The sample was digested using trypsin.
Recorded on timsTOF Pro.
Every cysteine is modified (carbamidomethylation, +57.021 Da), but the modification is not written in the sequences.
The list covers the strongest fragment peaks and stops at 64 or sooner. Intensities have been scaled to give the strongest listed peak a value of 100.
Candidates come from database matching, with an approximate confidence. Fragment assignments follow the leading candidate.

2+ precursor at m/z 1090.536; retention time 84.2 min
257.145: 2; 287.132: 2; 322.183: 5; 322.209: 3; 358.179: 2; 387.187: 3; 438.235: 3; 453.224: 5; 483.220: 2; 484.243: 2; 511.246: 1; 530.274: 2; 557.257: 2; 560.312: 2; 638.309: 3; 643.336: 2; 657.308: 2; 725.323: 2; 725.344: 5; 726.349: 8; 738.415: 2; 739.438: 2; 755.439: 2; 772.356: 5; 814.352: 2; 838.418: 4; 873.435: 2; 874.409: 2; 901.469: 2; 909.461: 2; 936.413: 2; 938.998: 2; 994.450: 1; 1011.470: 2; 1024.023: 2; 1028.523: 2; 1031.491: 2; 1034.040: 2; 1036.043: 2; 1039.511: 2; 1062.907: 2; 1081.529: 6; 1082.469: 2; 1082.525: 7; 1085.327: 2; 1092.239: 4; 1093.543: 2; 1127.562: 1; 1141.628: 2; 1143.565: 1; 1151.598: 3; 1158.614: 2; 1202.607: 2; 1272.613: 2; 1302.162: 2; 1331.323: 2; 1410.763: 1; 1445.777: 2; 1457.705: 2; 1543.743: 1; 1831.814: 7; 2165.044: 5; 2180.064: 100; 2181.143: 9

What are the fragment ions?
y2 (322.18); y3 (453.22); y5 (638.31); y6 (725.34); y7 (838.42); y8 (909.46); y10 (1151.60); b3 (287.13); b6 (657.31); b7 (772.36); b5-H2O (511.25); b10-H2O (1011.47); precursor-H2O^2+ (1081.53); precursor (2180.06)

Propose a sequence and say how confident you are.
QSAIEQDGSIIEALSNAMFR (prob. 99%)

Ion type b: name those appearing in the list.
b3, b6 and b7.

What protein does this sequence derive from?
Translation initiation factor IF-1 (infA, A5FN00), residues 4 to 23.

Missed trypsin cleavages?
Count: 0.